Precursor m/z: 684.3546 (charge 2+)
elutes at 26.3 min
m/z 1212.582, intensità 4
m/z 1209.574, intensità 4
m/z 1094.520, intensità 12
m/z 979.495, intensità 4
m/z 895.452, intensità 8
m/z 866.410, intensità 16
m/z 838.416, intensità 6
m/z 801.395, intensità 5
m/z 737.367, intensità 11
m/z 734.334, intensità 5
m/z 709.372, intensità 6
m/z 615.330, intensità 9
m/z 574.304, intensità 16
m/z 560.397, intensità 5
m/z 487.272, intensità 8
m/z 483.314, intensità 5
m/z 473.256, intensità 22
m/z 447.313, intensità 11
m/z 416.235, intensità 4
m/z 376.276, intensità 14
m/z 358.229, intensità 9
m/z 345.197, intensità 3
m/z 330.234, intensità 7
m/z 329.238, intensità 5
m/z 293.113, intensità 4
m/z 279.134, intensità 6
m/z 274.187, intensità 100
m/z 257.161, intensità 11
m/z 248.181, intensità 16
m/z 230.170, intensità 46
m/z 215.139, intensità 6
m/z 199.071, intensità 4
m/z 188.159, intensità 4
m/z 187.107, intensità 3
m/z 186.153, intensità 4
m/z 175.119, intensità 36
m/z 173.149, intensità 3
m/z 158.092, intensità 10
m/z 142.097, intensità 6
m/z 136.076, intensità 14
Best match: (tmt)-QDTYELDVR - 99%
Elemental formula: C56[13C]4H95N14[15N]O21 | Mass error: +1.1 ppm | Matched intensity: 71% | Backbone bonds with an ion: 8 of 8 | From protein: Protocadherin-8 (Pcdh8, D3ZE55) | Location: 317-325 | Protein's organism: Rattus norvegicus | Precursor neutral mass: 1366.695 Da | Residues the ladder does not order: none
Assignments:
136.076,Imm-Y
158.092,y1-NH3
175.119,y1
230.170,whole tag
257.161,y2-NH3
274.187,y2
293.113,int YE
330.234,a1
358.229,b1
473.256,b2
574.304,b3
709.372,a4
737.367,b4
838.416,a5
866.410,b5
895.452,y7
979.495,b6
1094.520,b7

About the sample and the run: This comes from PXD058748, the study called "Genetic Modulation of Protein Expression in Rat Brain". organism=Rattus norvegicus. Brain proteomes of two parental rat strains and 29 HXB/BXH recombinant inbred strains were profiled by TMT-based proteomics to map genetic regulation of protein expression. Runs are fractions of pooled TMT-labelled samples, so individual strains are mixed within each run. The sample: material: whole brain. The sample was digested using trypsin. Mass spectrometer: Orbitrap Fusion. Fragmentation method: HCD.